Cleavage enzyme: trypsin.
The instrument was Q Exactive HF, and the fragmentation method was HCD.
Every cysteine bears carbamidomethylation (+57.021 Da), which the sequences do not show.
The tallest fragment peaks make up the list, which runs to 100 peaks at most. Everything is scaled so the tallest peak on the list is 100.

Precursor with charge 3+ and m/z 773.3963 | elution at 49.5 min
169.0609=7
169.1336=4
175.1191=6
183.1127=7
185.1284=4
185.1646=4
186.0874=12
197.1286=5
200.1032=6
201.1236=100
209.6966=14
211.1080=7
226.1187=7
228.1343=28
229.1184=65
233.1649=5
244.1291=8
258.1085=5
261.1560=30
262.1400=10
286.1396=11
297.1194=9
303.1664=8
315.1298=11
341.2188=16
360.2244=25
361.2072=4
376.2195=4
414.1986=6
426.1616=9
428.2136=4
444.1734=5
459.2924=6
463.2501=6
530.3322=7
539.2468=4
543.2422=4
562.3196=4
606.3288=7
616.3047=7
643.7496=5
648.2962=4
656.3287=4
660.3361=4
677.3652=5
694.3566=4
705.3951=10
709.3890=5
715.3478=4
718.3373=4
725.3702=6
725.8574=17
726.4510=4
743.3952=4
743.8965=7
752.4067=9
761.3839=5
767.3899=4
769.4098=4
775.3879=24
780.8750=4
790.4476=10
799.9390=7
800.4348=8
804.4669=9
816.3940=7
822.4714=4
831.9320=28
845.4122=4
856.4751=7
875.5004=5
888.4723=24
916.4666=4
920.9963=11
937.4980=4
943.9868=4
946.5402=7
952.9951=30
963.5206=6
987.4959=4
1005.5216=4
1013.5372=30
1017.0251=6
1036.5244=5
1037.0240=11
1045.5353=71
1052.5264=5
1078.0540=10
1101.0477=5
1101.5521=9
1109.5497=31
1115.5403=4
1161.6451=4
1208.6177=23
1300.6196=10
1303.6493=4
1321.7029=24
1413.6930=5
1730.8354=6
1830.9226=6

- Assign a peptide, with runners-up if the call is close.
  VEGQELLVMREEDIM(+15.99)AVVNK - 0.99

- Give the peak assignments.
  y2+ 261.1560, y3+ 360.2244, y4+ 459.2924, y5+ 530.3322, y6+ 677.3652, y7+ 790.4476, y11++ 660.3361, y12++ 725.8574, y13++ 775.3879, y14++ 831.9320, y15++ 888.4723, y16++ 952.9951, y17++ 1017.0251, y18++ 1045.5353, b2+ 229.1184, b3+ 286.1396, b4+ 414.1986, b5+ 543.2422, b6+ 656.3287, b7+ 769.4098, b12+ 1413.6930, y2-NH3+ 244.1291, y7-CH4SO+ 726.4510, y13-CH4SO++ 743.3952, y15-CH4SO++ 856.4751, y16-CH4SO++ 920.9963, y16-H2O++ 943.9868, y18-CH4SO++ 1013.5372, y18-H2O++ 1036.5244, y18-NH3++ 1037.0240, y19-H2O++ 1101.0477, y19-NH3++ 1101.5521, b2-H2O+ 211.1080, a2+ 201.1236, parent-H2O+++ 767.3899, internal-GQ 186.0874, internal-QE 258.1085, internal-EGQ-H2O 297.1194, internal-EGQ 315.1298, internal-GQEL 428.2136, internal-EGQE 444.1734, y13-CH4SO++ isotope 743.8965

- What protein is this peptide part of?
  Co-chaperonin GroES (groES, Q0KDR8), residues 77 to 96.

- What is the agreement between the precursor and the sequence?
  m/z calculated: 773.3959. Resulting error: +0.6 ppm.